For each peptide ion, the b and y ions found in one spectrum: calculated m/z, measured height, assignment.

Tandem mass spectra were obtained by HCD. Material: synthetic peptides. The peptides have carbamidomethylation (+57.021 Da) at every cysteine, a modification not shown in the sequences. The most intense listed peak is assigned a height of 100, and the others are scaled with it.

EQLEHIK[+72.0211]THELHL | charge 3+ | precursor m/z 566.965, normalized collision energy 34
132.102 29 y1
258.108 40 b2
269.161 100 y2
324.677 11 y5^2
371.193 7 b3
375.201 14 y6^2
382.245 27 y3
475.259 23 y7^2
475.751 6 b7^2
511.287 24 y4
531.801 27 y8^2
594.804 5 b9^2
600.330 97 y9^2
637.294 8 b5
648.346 26 y5
659.325 11 b10^2
664.852 30 y10^2
715.867 5 b11^2
721.394 62 y11^2
749.394 68 y6
785.423 15 y12^2
949.510 65 y7
950.494 40 b7
1062.594 35 y8
1199.653 7 y9

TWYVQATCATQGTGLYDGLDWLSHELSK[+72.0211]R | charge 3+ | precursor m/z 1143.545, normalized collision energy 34
175.119 17 y1
288.134 100 b2
375.235 6 y2
451.198 46 b3
462.267 16 y3
464.746 2 y7^2
521.288 2 y8^2
550.266 4 b4
575.351 20 y4
704.394 14 y5
749.362 3 b6
756.894 7 y12^2
841.453 22 y6
895.939 2 y14^2
928.485 46 y7
980.992 4 y16^2
1041.569 17 y8
1060.026 11 y18^2
1174.579 3 y20^2
1227.648 30 y9
1342.675 18 y10
1455.759 4 y11
1512.781 26 y12
1627.807 13 y13
1790.871 10 y14
1903.955 2 y15
1960.976 5 y16

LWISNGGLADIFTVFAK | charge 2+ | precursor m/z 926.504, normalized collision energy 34
147.113 9 y1
218.150 11 y2
300.171 100 b2
365.218 29 y3
413.255 4 b3
464.287 13 y4
565.334 16 y5
712.403 20 y6
825.487 11 y7
940.514 12 y8
1011.551 19 y9
1124.635 5 y10
1181.656 8 y11
1238.678 14 y12
1352.721 7 y13
1439.753 23 y14
1552.837 9 y15

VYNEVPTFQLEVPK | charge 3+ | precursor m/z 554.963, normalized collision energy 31
147.113 100 y1
244.166 77 y2
263.139 11 b2
293.184 1 y5^2
343.234 13 y3
377.182 9 b3
430.747 2 y7^2
472.277 11 y4
506.225 27 b4
529.798 7 y9^2
579.332 2 y10^2
585.361 22 y5
605.293 10 b5
702.346 3 b6
713.419 9 y6
803.393 1 b7
860.488 11 y7
950.462 1 b8
961.535 8 y8
1058.588 6 y9
1078.520 1 b9
1157.656 1 y10

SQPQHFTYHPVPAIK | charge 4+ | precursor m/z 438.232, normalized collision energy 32
147.113 60 y1
214.647 5 y4^2
216.098 77 b2
260.197 17 y2
312.708 37 y6^2
313.151 1 b3
331.234 6 y3
363.172 10 b6^2
381.237 16 y7^2
428.287 100 y4
437.240 7 y11^3
462.769 1 y8^2
479.926 3 y12^3
512.277 74 y13^3
527.355 3 y5
563.757 2 b9^2
578.268 1 b5
586.827 12 y10^2
612.283 2 b10^2
624.408 69 y6
655.356 40 y11^2
661.817 1 b11^2
719.385 4 y12^2
761.467 2 y7
802.404 1 b14^2
826.384 1 b7
924.530 2 y8
989.448 2 b8
1025.578 7 y9
1172.646 2 y10

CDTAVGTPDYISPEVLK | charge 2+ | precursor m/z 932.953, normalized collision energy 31
147.113 39 y1
260.197 14 y2
276.065 60 b2
359.265 8 y3
377.113 94 b3
448.150 90 b4
488.308 2 y4
547.218 27 b5
580.814 9 y10^2
585.361 77 y5
604.240 5 b6
672.393 77 y6
705.287 13 b7
785.477 19 y7
852.938 1 y16^2
917.367 1 b9
948.540 18 y8
1063.567 3 y9
1160.620 100 y10
1261.667 10 y11
1318.689 87 y12
1377.599 1 b13
1417.757 20 y13
1488.794 6 y14
1589.842 1 y15

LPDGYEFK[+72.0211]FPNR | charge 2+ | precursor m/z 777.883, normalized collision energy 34
175.119 32 y1
211.144 15 b2
289.162 4 y2
326.171 9 b3
383.193 11 b4
386.215 100 y3
533.283 67 y4
546.256 5 b5
675.298 5 b6
733.399 39 y5
880.468 44 y6
1009.510 31 y7
1172.573 9 y8
1229.595 14 y9
1344.622 7 y10

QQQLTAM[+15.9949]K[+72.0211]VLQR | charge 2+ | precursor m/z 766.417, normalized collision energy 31
175.119 85 y1
257.124 72 b2
303.178 49 y2
385.183 39 b3
416.262 98 y3
467.263 10 y7^2
498.267 27 b4
515.330 38 y4
599.315 5 b5
615.332 5 b10^2
670.352 2 b6
679.361 1 b11^2
715.446 44 y5
862.482 25 y6
933.519 52 y7
1017.503 4 b8
1034.566 100 y8
1147.650 33 y9
1275.709 44 y10

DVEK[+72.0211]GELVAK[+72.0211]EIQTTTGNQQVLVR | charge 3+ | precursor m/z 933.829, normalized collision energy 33
175.119 61 y1
215.103 27 b2
274.187 23 y2
344.145 14 b3
387.271 59 y3
486.340 22 y4
507.788 4 y9^2
544.261 24 b4
601.283 11 b5
614.398 19 y5
728.383 12 b12^2
730.325 29 b6
742.457 17 y6
843.409 41 b7
856.500 25 y7
913.521 100 y8
942.478 33 b8
1013.515 22 b9
1014.569 83 y9
1115.617 82 y10
1213.631 9 b10
1216.664 100 y11
1342.674 10 b11
1344.723 65 y12
1457.807 17 y13
1586.850 13 y14

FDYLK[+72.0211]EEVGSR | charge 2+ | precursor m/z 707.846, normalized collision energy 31
175.119 85 y1
262.151 17 y2
263.103 64 b2
274.145 2 y5^2
319.172 17 y3
418.241 19 y4
426.166 36 b3
438.725 11 y7^2
495.267 1 y8^2
539.250 6 b4
547.283 37 y5
576.798 1 y9^2
577.274 35 b9^2
676.326 87 y6
739.366 6 b5
876.442 100 y7
989.526 40 y8
1152.589 10 y9
1267.616 8 y10

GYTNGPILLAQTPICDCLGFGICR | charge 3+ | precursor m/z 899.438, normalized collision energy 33
175.119 16 y1
221.092 13 b2
322.140 7 b3
335.150 23 y2
436.183 3 b4
448.234 6 y3
493.204 5 b5
505.255 44 y4
590.257 2 b6
629.262 4 y10^2
652.324 24 y5
703.341 4 b7
709.345 100 y6
734.331 37 y12^2
784.855 14 y13^2
816.425 8 b8
822.429 29 y7
929.509 9 b9
982.460 39 y8
1000.546 3 b10
1097.487 41 y9
1128.605 4 b11
1229.652 5 b12
1257.517 84 y10
1370.601 15 y11
1467.654 80 y12
1568.702 14 y13
1767.797 4 y15

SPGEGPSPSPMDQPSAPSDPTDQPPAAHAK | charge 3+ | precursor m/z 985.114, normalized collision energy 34
185.092 12 b2
218.150 4 y2
346.198 5 y7^2
355.209 11 y3
371.156 15 b4
426.246 7 y4
428.178 3 b5
497.283 4 y5
525.230 3 b6
566.791 15 y11^2
594.336 18 y6
612.262 16 b7
624.304 4 y12^2
691.389 100 y7
716.347 21 y14^2
751.865 7 y15^2
796.347 31 b9
819.447 10 y8
843.908 8 y17^2
934.474 11 y9
1024.440 11 b11
1132.575 63 y11
1139.467 17 b12
1247.601 6 y12
1267.526 33 b13
1334.634 6 y13
1431.686 47 y14
1502.723 4 y15
1522.648 8 b16
1686.808 7 y17